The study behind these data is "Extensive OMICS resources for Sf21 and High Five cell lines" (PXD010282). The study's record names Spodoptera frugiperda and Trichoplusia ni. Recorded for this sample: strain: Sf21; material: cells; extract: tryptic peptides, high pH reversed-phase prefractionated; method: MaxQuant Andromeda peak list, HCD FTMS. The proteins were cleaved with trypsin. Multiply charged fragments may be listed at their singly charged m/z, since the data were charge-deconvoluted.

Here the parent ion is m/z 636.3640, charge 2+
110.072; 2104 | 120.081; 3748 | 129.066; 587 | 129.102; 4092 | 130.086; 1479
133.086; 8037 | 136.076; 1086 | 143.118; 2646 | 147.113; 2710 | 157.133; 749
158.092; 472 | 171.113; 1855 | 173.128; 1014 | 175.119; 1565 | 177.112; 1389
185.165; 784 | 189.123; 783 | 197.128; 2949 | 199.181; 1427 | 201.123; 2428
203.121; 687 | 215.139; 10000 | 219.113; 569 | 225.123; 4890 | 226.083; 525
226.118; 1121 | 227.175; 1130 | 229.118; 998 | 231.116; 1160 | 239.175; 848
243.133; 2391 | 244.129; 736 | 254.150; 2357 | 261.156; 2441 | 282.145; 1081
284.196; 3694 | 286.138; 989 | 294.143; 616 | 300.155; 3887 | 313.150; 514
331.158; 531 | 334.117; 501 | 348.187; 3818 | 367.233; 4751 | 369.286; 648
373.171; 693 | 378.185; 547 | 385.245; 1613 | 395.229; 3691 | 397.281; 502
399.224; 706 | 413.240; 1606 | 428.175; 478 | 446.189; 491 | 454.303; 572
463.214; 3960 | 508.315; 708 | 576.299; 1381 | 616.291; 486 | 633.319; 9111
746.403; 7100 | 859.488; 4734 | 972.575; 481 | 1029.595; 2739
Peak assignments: y1 147.11, y2 261.16, y3 348.19, y4 463.21, y5 576.30, y6 633.32, y7 746.40, y8 859.49, y9 972.58, y10 1029.60, b2 243.13, b3 300.16, b4 413.24, y1-H2O 129.10, y1-NH3 130.09, y2-NH3 244.13, y3-NH3 331.16, y4-NH3 446.19, y6-NH3 616.29, b2-H2O 225.12, b3-H2O 282.15, b4-H2O 395.23, b5-H2O 508.32, a2 215.14, a4 385.25, int. LG-CO 143.12, int. LG 171.11, int. LL-CO 199.18, int. ID-CO 201.12, int. LL 227.18, int. ID 229.12, int. LGL 284.20, int. GID 286.14, int. GIDS 373.17, int. LGLL 397.28, int. LGID 399.22
Proposed sequence: ELGLLLGIDSNK
P(correct): 99%
Alternatives: n/a
Mods: none
Formula: C56H98N14O19
Precursor error: +0.1 ppm
Explained intensity: 69%
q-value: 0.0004
Measured neutral mass: 1270.713 Da